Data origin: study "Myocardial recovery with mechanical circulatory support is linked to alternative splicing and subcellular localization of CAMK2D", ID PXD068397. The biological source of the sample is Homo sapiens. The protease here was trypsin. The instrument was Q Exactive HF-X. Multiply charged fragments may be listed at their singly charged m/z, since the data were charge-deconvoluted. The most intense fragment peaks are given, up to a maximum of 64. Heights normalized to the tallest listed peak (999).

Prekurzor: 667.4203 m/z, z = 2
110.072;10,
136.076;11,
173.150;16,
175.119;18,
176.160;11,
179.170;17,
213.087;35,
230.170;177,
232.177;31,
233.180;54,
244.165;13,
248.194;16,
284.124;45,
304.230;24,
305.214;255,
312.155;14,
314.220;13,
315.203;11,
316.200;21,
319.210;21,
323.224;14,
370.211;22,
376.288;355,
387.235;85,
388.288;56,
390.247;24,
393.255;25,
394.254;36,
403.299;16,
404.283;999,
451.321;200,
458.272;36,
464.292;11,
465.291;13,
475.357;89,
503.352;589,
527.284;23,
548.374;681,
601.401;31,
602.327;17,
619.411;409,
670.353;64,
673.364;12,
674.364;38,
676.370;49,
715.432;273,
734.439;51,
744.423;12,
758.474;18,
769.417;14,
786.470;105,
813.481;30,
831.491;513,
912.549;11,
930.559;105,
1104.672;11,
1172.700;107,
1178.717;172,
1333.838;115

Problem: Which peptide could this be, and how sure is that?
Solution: [+304.2071]-VVPDAPK[+304.2071] (99%)

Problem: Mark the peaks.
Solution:
- internal PD, 213.09
- internal PDA, 284.12
- tag ion, 305.21
- internal VPD, 312.16
- a1, 376.29
- b1, 404.28
- y1, 451.32
- a2, 475.36
- b2, 503.35
- y2, 548.37
- y3-H2O, 601.40
- y3, 619.41
- b4, 715.43
- y4, 734.44
- a5, 758.47
- b5, 786.47
- y5-H2O, 813.48
- y5, 831.49
- y6-H2O, 912.55
- y6, 930.56
- precursor, 1333.84

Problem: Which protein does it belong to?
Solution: Titin (TTN, Q8WZ42), residues 23662 to 23668.

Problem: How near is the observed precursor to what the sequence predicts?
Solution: m/z (calc) = 667.4204; error = -0.1 ppm.